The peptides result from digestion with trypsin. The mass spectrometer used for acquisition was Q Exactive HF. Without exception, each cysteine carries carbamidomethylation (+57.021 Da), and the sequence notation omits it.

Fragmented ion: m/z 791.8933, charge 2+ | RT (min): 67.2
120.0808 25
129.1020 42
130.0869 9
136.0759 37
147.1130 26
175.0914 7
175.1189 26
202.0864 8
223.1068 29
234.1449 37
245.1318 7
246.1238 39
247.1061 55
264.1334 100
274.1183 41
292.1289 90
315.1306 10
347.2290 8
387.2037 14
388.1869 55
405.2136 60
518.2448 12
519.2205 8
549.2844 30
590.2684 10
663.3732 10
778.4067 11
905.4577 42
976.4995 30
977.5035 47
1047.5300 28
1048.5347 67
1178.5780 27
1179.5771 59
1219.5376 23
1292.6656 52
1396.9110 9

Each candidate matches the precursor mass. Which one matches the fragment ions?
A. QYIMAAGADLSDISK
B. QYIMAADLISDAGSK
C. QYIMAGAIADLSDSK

(A)

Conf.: 0.99
Peak labels:
y1-H2O	129.1020
y1-NH3	130.0869
imm. Y	136.0759
y1	147.1130
y2	234.1449
int(IM)	245.1318
a2	264.1334
b2-H2O	274.1183
b2	292.1289
int(AGAD)	315.1306
y3	347.2290
b3-H2O	387.2037
b3-NH3	388.1869
b3	405.2136
b4-H2O	518.2448
y5	549.2844
b5-NH3	590.2684
y9	905.4577
y10	976.4995
y11	1047.5300
y12	1178.5780
b12-NH3	1219.5376